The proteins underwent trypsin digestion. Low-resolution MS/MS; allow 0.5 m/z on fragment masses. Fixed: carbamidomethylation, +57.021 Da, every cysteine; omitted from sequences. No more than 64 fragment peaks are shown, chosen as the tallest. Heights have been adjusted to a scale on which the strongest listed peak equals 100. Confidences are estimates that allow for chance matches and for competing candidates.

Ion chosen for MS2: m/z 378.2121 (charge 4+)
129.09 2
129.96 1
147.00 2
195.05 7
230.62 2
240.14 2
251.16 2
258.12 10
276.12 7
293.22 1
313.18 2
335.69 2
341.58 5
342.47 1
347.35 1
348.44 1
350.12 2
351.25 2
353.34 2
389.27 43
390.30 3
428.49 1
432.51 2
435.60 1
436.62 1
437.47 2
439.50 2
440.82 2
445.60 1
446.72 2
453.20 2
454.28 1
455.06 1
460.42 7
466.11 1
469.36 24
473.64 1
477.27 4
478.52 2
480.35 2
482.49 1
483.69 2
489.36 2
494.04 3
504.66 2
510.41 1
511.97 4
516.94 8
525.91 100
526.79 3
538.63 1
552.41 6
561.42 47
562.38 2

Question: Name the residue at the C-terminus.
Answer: K (lysine).

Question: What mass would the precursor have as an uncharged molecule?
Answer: Mass (neutral) 1508.819 Da, computed as (m/z − 1.00728) × 4.

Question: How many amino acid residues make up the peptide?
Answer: 13 amino acid residues.

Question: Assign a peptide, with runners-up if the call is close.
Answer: ATEKQHIELALEK (confidence 0.99)

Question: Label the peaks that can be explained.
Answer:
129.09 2 ?
129.96 1 ?
147.00 2 ?
195.05 7 ?
230.62 2 ?
240.14 2 ?
251.16 2 ?
258.12 10 y2-18
276.12 7 y2
293.22 1 ?
313.18 2 ?
335.69 2 ?
341.58 5 ?
342.47 1 ?
347.35 1 ?
348.44 1 ?
350.12 2 ?
351.25 2 ?
353.34 2 ?
389.27 43 y3
390.30 3 y3 iso1
428.49 1 ?
432.51 2 ?
435.60 1 ?
436.62 1 ?
437.47 2 ?
439.50 2 ?
440.82 2 ?
445.60 1 ?
446.72 2 ?
453.20 2 ?
454.28 1 ?
455.06 1 ?
460.42 7 ?
466.11 1 ?
469.36 24 b8^2
473.64 1 ?
477.27 4 ?
478.52 2 ?
480.35 2 ?
482.49 1 ?
483.69 2 ?
489.36 2 ?
494.04 3 ?
504.66 2 ?
510.41 1 ?
511.97 4 ?
516.94 8 ?
525.91 100 b9^2
526.79 3 ?
538.63 1 ?
552.41 6 ?
561.42 47 b10^2
562.38 2 ?

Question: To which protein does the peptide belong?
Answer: MICOS complex subunit Mic60 (Immt, Q8CAQ8, Mus musculus), residues 423 to 435.

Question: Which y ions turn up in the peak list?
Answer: y2 and y3.

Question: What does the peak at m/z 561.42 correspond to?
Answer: It is b10^2 at m/z 561.42: the first 10 residues (ATEKQHIELA), charge 2+.